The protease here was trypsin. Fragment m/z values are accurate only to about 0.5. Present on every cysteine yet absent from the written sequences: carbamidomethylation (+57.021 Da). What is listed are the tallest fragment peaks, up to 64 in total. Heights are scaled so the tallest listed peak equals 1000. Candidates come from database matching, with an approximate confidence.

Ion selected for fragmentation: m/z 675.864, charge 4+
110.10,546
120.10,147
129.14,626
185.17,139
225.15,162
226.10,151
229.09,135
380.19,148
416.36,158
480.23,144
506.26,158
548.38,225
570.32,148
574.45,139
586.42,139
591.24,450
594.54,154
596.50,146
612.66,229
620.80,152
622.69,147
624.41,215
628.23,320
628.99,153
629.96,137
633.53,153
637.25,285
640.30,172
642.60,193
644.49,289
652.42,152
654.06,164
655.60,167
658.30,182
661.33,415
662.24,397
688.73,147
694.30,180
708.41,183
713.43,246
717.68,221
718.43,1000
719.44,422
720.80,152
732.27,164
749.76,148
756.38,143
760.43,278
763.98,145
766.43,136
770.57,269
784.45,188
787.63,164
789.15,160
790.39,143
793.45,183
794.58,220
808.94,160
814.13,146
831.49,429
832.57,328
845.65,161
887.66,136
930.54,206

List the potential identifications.
HSFCEVLKDAKKPMVVLGSSALQR
Posterior probability: 99%

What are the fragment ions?
y3: 416.36
y5: 574.45
y7: 718.43
y8: 831.49
y9: 930.54
y15(2+): 793.45
b2: 225.15
b6: 760.43
b10(2+): 594.54
b15(3+): 591.24
b12-18(2+): 713.43
y6 or b5: 661.33
Imm-H: 110.10
Imm-F: 120.10
y7 isotope: 719.44

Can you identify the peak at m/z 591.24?
m/z 591.24: b15(3+), the first 15 residues (HSFCEVLKDAKKPMV), charge 3+.